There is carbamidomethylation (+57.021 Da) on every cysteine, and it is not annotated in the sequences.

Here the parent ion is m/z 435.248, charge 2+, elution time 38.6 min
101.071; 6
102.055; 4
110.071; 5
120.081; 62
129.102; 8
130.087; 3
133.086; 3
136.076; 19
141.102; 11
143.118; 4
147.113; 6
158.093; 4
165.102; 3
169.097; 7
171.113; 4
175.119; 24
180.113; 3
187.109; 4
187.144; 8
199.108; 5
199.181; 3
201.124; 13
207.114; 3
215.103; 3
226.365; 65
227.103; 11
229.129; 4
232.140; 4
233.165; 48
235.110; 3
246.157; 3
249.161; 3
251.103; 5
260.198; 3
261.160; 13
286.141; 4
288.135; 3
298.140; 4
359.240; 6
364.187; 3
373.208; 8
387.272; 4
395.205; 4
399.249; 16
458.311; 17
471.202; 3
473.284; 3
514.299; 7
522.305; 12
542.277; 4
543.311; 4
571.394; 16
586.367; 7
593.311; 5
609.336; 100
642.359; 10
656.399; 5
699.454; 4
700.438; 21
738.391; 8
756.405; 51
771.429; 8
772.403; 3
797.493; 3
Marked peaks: 175.119 is y1 | 246.157 is y2 | 359.240 is y3 | 522.305 is y4 | 609.336 is y5 | 756.405 is y6 | 261.160 is b2 | 158.093 is y1-NH3 | 229.129 is y2-NH3 | 738.391 is y6-H2O | 233.165 is a2 | 207.114 is FS-CO internal | 235.110 is FS internal | 251.103 is SY internal | 364.187 is SYI internal | 120.081 is imm. F | 136.076 is imm. Y
Peptide call: IFSYIAR (confidence 99%)
Mods: none
Elemental formula: C42H64N10O10
Matched intensity: 51%
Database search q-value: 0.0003
From protein: Carboxyl-terminal PDZ ligand of neuronal nitric oxide synthase protein (NOS1AP, O75052)
Species: Homo sapiens
Precursor neutral mass: 868.481 Da
Looks chimeric with: APELALVR, 2+, precursor 434.77. Ions: 169.097 is b2 | 298.140 is b3 | 387.272 is y3 | 458.311 is y4 | 571.394 is y5 | 700.438 is y6 | 797.493 is y7

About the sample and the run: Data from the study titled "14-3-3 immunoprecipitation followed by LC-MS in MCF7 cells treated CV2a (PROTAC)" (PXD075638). The sample was obtained from Homo sapiens. Digestion was done with trypsin. How were the spectra acquired? On Orbitrap Exploris 480, using HCD.